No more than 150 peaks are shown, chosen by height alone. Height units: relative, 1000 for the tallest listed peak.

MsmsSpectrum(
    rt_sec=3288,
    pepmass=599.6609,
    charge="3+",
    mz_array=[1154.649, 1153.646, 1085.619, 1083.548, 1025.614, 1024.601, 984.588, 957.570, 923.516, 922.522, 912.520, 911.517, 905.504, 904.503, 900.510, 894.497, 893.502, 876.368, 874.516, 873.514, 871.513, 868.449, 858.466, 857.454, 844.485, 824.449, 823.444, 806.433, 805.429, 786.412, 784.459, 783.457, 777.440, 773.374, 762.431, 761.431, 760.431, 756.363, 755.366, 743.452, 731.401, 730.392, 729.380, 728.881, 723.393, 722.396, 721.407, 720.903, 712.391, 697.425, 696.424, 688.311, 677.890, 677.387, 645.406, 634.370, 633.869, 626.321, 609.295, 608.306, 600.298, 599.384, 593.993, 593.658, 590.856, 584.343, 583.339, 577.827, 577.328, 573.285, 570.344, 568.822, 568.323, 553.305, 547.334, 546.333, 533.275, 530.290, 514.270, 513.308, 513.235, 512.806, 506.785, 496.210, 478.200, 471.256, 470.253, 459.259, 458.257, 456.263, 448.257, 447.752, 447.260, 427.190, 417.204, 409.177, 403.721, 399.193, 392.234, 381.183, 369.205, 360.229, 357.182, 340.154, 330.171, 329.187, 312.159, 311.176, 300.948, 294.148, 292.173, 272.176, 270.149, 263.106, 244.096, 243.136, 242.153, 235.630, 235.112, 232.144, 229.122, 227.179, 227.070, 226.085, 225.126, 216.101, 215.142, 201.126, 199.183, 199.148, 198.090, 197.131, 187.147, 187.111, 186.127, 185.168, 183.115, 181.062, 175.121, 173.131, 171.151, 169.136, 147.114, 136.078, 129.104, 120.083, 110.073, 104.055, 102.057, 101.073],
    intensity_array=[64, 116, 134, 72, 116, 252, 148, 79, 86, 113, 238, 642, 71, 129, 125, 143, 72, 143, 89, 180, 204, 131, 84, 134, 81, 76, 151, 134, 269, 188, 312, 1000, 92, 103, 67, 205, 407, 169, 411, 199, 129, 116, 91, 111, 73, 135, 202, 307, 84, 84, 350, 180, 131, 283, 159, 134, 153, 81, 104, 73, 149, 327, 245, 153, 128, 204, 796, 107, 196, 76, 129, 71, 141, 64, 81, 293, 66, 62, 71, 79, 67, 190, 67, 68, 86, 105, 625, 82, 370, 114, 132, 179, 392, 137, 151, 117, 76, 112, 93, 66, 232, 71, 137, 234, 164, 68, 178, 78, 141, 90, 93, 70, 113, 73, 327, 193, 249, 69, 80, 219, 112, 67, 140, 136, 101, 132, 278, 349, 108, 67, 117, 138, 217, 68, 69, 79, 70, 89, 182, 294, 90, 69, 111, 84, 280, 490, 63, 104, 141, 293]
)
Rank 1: QDLSSLEIQSILTHGR
P(correct): 0.99
Elemental formula: C76H129N23O27
Theoretical neutral mass: 1795.9428 Da
Share of listed intensity explained: 60%
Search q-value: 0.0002
Protein: DNA-directed RNA polymerase subunit alpha C-terminal domain-containing protein (RAK27_13110, A0AAW9K770)
Position in protein: 134-149
Taxon: Carnobacterium maltaromaticum
Neutral mass: 1795.961 Da
Residues whose order the peaks leave open: Q1-D2
Annotated peaks: {"175.121": "y1", "232.144": "y2", "369.205": "y3", "470.253": "y4", "235.630": "y4++", "583.339": "y5", "292.173": "y5++", "696.424": "y6", "783.457": "y7", "392.234": "y7++", "911.517": "y8", "456.263": "y8++", "1024.601": "y9", "512.806": "y9++", "1153.646": "y10", "577.328": "y10++", "633.869": "y11++", "677.387": "y12++", "720.903": "y13++", "777.440": "y14++", "244.096": "b2", "357.182": "b3", "773.374": "b7", "893.502": "y8-H2O", "894.497": "y8-NH3", "447.260": "y8-H2O++", "447.752": "y8-NH3++", "568.323": "y10-H2O++", "712.391": "y13-NH3++", "226.085": "b2-H2O", "227.070": "b2-NH3", "340.154": "b3-NH3", "427.190": "b4-NH3", "513.235": "b5-H2O", "626.321": "b6-H2O", "755.366": "b7-H2O", "868.449": "b8-H2O", "1083.548": "b10-H2O", "101.073": "a1", "216.101": "a2", "329.187": "a3", "593.658": "precursor-H2O+++", "593.993": "precursor-NH3+++", "173.131": "int LS-CO", "183.115": "int LS-H2O", "187.147": "int LT-CO", "197.131": "int LT-H2O", "199.183": "int IL-CO", "201.126": "int LS", "215.142": "int LT", "225.126": "int LE-H2O", "227.179": "int IL", "229.122": "int DL", "242.153": "int IQ", "243.136": "int LE", "312.159": "int SLE-H2O", "330.171": "int SLE", "417.204": "int SSLE", "102.057": "immonium E", "110.073": "immonium H", "448.257": "y8-NH3++ isotope", "471.256": "y4 isotope", "513.308": "y9++ isotope", "568.822": "y10-H2O++ isotope", "577.827": "y10++ isotope", "584.343": "y5 isotope", "634.370": "y11++ isotope", "677.890": "y12++ isotope", "697.425": "y6 isotope", "721.407": "y13++ isotope", "756.363": "b7-H2O isotope", "784.459": "y7 isotope", "912.520": "y8 isotope", "1154.649": "y10 isotope"}
Probably mixed in: VVTHDGITVLDVVSNVK/3 at m/z 599.01, with y1 147.114, b2 199.148, y3 360.229, y5 546.333, y6 645.406, b7 722.396, y7 760.431, b8 823.444, y8 873.514

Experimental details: Sample conditions: material: bacterial cells; medium: meat simulation medium; time: exponential growth phase. The proteins were cleaved with trypsin. Measured on Q Exactive HF-X (HCD).